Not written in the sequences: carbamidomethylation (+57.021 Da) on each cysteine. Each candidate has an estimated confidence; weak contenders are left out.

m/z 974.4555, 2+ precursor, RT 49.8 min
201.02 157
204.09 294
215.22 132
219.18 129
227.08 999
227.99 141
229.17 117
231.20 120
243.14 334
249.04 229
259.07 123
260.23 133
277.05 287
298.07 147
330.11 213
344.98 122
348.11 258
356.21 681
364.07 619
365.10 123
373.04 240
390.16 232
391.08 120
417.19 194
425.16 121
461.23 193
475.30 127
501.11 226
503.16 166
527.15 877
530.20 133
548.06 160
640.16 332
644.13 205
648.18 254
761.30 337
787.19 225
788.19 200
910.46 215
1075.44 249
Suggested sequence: LLEFASPDCQFIYCGK
Chance of being right: 99%
Could also be: none
Modified residues: only the fixed ones
Mass error: +3.0 ppm
Share of listed intensity explained: 46%
Cleavages seen: 9 of 15
Order not fixed by the main ion series: A5-D8, C9-Q10, G15-K16
Ions assigned:
y2: 204.09
b2: 227.08
b3: 356.21
y3: 364.07
y3 iso1: 365.10
a4: 475.30
b4: 503.16
y4: 527.15
y5: 640.16
y6: 787.19
y8: 1075.44

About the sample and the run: This sample is of Bacillus subtilis subsp. subtilis NCIB 3610 = ATCC 6051 = DSM 10 origin. The sample: strain: NCIB 3610; material: pellicle biofilm cells; time: 28 h. The enzyme used for digestion was trypsin. Fragment ions were generated by HCD. Low-resolution MS/MS; allow 0.5 m/z on fragment masses.